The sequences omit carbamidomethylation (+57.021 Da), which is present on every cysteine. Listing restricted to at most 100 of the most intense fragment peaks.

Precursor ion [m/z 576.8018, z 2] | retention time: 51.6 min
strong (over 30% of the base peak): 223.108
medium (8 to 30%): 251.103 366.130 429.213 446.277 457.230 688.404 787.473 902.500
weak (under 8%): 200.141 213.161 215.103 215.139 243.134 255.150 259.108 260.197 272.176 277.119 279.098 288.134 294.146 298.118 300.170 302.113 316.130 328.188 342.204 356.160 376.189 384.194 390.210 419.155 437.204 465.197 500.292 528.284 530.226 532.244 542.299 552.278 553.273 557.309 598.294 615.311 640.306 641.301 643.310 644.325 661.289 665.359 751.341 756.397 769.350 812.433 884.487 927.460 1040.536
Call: SYDVIEWIK, 99%
Mods: none; Formula: C55H81N11O16; Precursor mass error: +2.4 ppm; Share of listed intensity explained: 82%; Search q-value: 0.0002
What each peak is: 260.197 is y2; 446.277 is y3; 688.404 is y5; 787.473 is y6; 902.500 is y7; 251.103 is b2; 366.130 is b3; 465.197 is b4; 557.309 is y4-H2O; 884.487 is y7-H2O; 223.108 is a2; 437.204 is a4; 213.161 is internal-VI; 215.103 is internal-DV; 215.139 is internal-IE-CO; 243.134 is internal-IE; 272.176 is internal-WI-CO; 279.098 is internal-YD; 288.134 is internal-EW-CO; 298.118 is internal-EW-H2O; 300.170 is internal-WI; 316.130 is internal-EW; 328.188 is internal-DVI; 342.204 is internal-VIE; 429.213 is internal-IEW; 457.230 is internal-DVIE; 528.284 is internal-VIEW; 542.299 is internal-IEWI

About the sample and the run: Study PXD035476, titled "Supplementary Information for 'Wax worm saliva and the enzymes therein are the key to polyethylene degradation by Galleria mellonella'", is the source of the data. The sample was taken from Galleria mellonella. Saliva diluted in Tris-Cl/NaCl/DTT/glycerol buffer; tryptic peptides separated on Easy-nLC 1000 with PepMap C18 (15 cm), 60 min gradient; Q Exactive HF, data-dependent top-15 HCD, positive mode; Sequest/Proteome Discoverer search. Recorded for this sample: material: saliva; time: larva; medium: beeswax. Protease used: trypsin. The peptides were measured on Q Exactive HF.